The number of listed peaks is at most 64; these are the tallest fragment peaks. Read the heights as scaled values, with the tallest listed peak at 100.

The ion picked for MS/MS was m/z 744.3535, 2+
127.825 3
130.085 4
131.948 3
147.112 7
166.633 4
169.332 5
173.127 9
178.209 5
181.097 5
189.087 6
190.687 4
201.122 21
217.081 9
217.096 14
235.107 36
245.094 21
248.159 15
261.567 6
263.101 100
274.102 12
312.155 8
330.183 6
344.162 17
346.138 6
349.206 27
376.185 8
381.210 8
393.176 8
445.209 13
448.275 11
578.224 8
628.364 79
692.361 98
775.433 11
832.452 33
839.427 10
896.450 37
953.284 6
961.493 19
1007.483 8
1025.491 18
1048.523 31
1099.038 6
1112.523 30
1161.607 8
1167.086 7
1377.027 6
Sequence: FDLSEGFPM[Oxidation]VTTK (high)
Molecular formula: C67H102N14O22S | Bond coverage: 10 of 12 | Source protein: Thymidylate synthase (thyA, A5FJV8) | Observed mass: 1486.692 Da
Peak assignments: y1-17 (130.085); y1 (147.112); internal LS-28 (173.127); internal SE-28 (189.087); internal LS (201.122); internal SE (217.081); a2 (235.107); b2-18 (245.094); y2 (248.159); b2 (263.101); internal SEG (274.102); internal PM[Oxidation]V (344.162); y3 (349.206); b3 (376.185); b4-18 (445.209); y4 (448.275); y6-64 (628.364); y6 (692.361); y7-64 (775.433); y8-64 (832.452); y7 (839.427); y8 (896.450); y9-64 (961.493); y9-18 (1007.483); y9 (1025.491); y10-64 (1048.523); y10 (1112.523); y11-64 (1161.607)

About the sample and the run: Source organism: Flavobacterium johnsoniae UW101. The sample: strain: UW101; material: soluble fraction; extract: SDS-PAGE gel bands, trypsin digest. enzyme=trypsin. The instrument in this experiment was Orbitrap Fusion Lumos.